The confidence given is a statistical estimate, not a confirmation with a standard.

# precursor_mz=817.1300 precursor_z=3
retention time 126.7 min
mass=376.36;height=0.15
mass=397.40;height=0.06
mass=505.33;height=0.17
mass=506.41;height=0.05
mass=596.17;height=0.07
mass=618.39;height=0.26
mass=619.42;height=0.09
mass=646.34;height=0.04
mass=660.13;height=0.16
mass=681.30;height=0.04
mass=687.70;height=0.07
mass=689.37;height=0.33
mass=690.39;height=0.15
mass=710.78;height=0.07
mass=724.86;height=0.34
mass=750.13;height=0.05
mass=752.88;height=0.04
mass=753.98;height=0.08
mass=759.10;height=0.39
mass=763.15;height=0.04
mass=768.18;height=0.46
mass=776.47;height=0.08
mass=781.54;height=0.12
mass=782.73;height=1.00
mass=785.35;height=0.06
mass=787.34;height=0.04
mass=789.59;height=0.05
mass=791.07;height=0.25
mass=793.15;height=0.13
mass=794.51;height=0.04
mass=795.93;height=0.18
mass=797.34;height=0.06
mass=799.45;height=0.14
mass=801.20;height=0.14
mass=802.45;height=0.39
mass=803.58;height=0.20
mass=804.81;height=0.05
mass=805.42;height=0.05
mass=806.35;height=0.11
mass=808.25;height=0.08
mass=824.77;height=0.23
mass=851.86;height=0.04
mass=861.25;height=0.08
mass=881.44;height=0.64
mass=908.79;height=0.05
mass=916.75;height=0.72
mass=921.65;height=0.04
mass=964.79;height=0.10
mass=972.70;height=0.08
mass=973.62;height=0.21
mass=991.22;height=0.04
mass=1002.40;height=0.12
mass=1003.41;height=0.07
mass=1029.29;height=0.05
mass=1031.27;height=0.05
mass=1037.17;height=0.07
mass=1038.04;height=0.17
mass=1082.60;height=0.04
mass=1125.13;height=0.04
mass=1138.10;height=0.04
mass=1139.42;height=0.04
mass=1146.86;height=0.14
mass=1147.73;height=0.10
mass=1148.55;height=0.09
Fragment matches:
376.36,y1 +K[TMT6plex]
505.33,y2 +E
618.39,y3 +L
689.37,y4 +A
802.45,y5 +L
1002.40,y7 +SI
964.79,y15++
793.15,b4
724.86,b10++
768.18,b11++ +S
824.77,b12++ +I
881.44,b13++ +L
916.75,b14++ +A
1038.04,b16++ +LE
759.10,b11-H2O++
506.41,y2 13C
619.42,y3 13C
690.39,y4 13C
803.58,y5 13C
1003.41,y7 13C
Suggested sequence: [TMT6plex]-YERDVVAQQESILALEK[TMT6plex] [confident]
Modifications: a TMT 6/10/11-plex tag on the N-terminus and a TMT 6/10/11-plex tag on K17; Precursor mass error: +2.1 ppm; Share of listed intensity explained: 54%; Bond coverage: 9 of 16; Protein match: Transcription initiation factor TFIID subunit 2 (TAF2, Q6P1X5); Taxon: Homo sapiens

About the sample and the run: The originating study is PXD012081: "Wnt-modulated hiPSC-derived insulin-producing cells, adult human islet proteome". The biological source of the sample is Homo sapiens. Conditions of this sample: run type: fraction series; material: hiPSC-derived pancreatic endocrine cells and adult pancreatic islets (mixed in TMT pool); extract: basic pH reversed-phase peptide fraction. Protease used: trypsin. Spectra were recorded on Orbitrap Fusion using CID fragmentation. Fragment masses are of low resolution, good to about 0.5 m/z.